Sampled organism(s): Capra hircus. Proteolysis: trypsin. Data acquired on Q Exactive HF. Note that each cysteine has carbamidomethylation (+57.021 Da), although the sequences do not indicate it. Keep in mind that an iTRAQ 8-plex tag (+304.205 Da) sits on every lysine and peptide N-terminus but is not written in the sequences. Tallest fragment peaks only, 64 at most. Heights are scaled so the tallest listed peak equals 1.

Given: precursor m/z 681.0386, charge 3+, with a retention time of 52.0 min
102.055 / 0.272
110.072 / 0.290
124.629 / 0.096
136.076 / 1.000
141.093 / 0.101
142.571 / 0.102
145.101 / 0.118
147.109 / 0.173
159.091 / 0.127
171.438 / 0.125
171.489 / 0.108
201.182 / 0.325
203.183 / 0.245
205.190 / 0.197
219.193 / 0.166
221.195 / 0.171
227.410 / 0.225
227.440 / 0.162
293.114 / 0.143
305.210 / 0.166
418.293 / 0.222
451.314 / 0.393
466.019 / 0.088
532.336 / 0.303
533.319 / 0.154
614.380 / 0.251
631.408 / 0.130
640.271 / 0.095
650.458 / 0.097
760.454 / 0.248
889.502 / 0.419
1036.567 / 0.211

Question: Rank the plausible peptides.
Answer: INVEEFYEVYK
Confidence in the match: near certain, 99%

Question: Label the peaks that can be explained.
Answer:
  451.31 y1 +K
  614.38 y2 +Y
  418.29 b1 +I
  532.34 b2 +N
  631.41 b3 +V
  760.45 b4 +E
  889.50 b5 +E
  1036.57 b6 +F
  293.11 internal YE
  102.06 imm. E
  136.08 imm. Y
  305.21 tag ion